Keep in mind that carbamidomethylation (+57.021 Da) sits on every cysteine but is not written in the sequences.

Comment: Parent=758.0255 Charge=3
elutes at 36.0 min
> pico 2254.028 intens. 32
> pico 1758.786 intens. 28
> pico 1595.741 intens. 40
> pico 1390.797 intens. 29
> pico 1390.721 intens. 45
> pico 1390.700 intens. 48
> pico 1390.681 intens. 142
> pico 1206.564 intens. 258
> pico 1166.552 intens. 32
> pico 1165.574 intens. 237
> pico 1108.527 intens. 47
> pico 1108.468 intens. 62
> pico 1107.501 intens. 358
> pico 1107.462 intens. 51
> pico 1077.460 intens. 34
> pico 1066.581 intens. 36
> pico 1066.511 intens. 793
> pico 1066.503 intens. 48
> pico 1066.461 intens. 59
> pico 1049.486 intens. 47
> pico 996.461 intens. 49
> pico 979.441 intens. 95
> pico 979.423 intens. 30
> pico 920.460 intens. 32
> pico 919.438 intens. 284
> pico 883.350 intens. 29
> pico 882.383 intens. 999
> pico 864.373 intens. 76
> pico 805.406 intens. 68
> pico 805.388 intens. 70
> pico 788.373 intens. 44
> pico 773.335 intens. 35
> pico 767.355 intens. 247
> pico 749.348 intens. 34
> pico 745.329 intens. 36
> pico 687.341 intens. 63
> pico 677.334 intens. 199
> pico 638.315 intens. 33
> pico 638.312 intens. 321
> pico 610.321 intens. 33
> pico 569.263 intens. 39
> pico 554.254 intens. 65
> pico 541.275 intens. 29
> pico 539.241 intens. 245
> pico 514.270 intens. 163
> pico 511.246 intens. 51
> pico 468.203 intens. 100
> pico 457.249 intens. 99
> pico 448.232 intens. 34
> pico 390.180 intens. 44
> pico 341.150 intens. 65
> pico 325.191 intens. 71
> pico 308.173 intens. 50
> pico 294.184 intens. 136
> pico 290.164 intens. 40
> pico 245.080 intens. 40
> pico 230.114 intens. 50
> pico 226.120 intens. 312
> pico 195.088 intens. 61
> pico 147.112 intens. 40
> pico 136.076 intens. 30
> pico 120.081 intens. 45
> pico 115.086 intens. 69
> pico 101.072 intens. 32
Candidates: {"HGLCAVEDPQVFNQYGYFK": "high"}
PTMs: only the fixed ones; Elemental formula: C104H146N26O30S; Calculated monoisotopic mass: 2271.0419 Da; Error: +5.6 ppm; Explained intensity: 74%; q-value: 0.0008; Neutral mass: 2271.055 Da
Ion assignments:
101.072	immonium Q
120.081	immonium F
136.076	immonium Y
147.112	y_1
195.088	b_2
226.120	internal-PQ
245.080	internal-ED
290.164	b_3-H2O
294.184	y_2
308.173	b_3
325.191	internal-PQV
341.150	internal-DPQ
390.180	internal-FNQ
457.249	y_3
468.203	b_4
511.246	a_5
514.270	y_4
539.241	b_5
554.254	b_10++
610.321	a_6
638.312	b_6
677.334	y_5
687.341	y_11-NH3++
749.348	b_7-H2O
767.355	b_7
788.373	y_6-NH3
805.388	y_6
864.373	b_8-H2O
882.383	b_8
919.438	y_7
979.423	b_9
1049.486	y_8-NH3
1066.503	y_8
1107.501	b_10
1165.574	y_9
1206.564	b_11
1390.681	y_11
1595.741	b_14
1758.786	b_15

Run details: The sample analysed here came from Schistosoma haematobium. Protein cleavage by trypsin. The instrument was TripleTOF 5600.